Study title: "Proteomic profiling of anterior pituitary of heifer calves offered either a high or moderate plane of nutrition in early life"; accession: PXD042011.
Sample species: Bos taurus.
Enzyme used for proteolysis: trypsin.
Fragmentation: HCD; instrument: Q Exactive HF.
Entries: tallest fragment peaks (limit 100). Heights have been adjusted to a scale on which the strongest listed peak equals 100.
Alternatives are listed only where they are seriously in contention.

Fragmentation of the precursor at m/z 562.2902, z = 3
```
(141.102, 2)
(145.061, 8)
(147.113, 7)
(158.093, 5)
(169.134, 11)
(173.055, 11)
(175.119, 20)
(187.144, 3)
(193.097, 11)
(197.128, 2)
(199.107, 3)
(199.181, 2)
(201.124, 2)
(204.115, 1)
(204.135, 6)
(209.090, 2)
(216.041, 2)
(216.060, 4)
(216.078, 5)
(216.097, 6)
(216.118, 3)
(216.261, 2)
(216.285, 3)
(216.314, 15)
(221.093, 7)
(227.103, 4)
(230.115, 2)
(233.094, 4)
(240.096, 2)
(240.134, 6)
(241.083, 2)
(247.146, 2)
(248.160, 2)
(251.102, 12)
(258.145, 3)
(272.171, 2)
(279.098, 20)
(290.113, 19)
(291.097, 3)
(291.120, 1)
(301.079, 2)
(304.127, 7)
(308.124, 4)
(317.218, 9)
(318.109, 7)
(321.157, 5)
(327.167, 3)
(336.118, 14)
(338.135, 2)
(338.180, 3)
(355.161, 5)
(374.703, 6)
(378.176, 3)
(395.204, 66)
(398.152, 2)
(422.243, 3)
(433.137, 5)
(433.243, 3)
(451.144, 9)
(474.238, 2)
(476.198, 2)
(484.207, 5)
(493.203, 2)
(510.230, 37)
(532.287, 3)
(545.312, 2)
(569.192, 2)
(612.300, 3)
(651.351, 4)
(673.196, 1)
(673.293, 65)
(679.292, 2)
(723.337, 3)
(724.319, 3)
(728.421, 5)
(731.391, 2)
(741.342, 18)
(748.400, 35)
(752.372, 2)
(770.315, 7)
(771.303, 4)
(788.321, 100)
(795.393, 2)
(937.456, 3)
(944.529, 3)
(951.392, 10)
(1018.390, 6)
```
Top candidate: KEPEQEPVPTQFQK
ID confidence: very likely
Other contenders: none found
Mods: none
Formula: C75H117N19O25
Precursor neutral mass: 1683.849 Da
Fragment annotation:
mz,ion
147.113,y1
240.134,b2-18
258.145,b2
374.703,y6(2+)
422.243,y3
532.287,y4-18
612.300,b5
651.351,y5
723.337,b6-18
724.319,b6-17
741.342,b6
748.400,y6
937.456,b8
944.529,y8
Further peaks fit a co-eluting peptide: DGYDYDGYR [z=2] - b2 173.055, y1 175.119, b3 336.118, y2 338.180, y3 395.204, b4 451.144, y4 510.230, y5 673.293, y6 788.321, y7 951.392